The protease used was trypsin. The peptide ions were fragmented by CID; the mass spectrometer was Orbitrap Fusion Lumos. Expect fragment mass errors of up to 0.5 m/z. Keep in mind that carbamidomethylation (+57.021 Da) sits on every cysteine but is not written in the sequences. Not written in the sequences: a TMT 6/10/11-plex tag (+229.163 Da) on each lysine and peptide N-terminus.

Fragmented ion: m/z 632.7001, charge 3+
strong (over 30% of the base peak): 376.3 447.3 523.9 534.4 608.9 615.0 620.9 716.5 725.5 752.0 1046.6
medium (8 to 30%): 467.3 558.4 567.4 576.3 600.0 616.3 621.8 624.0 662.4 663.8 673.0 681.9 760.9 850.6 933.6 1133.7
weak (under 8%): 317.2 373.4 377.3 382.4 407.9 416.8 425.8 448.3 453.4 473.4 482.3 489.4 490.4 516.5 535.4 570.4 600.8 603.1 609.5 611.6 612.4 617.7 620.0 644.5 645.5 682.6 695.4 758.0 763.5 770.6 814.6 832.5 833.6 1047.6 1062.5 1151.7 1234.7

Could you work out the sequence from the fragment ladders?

Precursor record: m/z 632.7001 | charge 3+ | neutral mass 1895.078 Da.

y ladder (C-terminus first), start = water + proton (19.018):
y1 376.3: +357.3 = K(+229.16)
y2 447.3: +71.0 = A
y3 534.4: +87.1 = S
y4 662.4: +128.0 = Q
y5 763.5: +101.1 = T
y6 850.6: +87.1 = S
From the final y ion to the full peptide (MH+): 1045.5 = an unresolved gap

b ladder as read from the N-terminus, with a proton (1.007) as the base:
b(n) 770.6: +769.6 = an unresolved gap
b(n) 933.6: +163.0 = Y
b(n) 1046.6: +113.0 = L/I
b(n) 1133.7: +87.1 = S
b(n) 1234.7: +101.0 = T

So far the sequence reads <769.6>YLSTQSAK, with masses in place of the unread parts. L = Leu or Ile.

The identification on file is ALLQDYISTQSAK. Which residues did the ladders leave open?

769.6: (+229.16)-ALLQD, 769.454 by calculation
Its calculated mass is 1895.077 Da, and the precursor gives 1895.078.

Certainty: very high
Interpreted peaks:
y1 376.3
y2 447.3
y3 534.4
y4 662.4
y5 763.5
y5++ 382.4
y6 850.6
y6++ 425.8
y7++ 482.3
b5 770.6
b6 933.6
b6++ 467.3
b7 1046.6
b7++ 523.9
b8 1133.7
b8++ 567.4
b9 1234.7
b10++ 681.9
b11++ 725.5
b12++ 760.9
y3-H2O 516.5
y4-H2O 644.5
y6-H2O 832.5
y6-H2O++ 416.8
b8-H2O++ 558.4
b9-H2O++ 608.9
b10-H2O++ 673.0
b11-H2O++ 716.5
b12-H2O++ 752.0
y1 iso1 377.3
y2 iso1 448.3
y3 iso1 535.4
y6-H2O iso1 833.6
b7 iso1 1047.6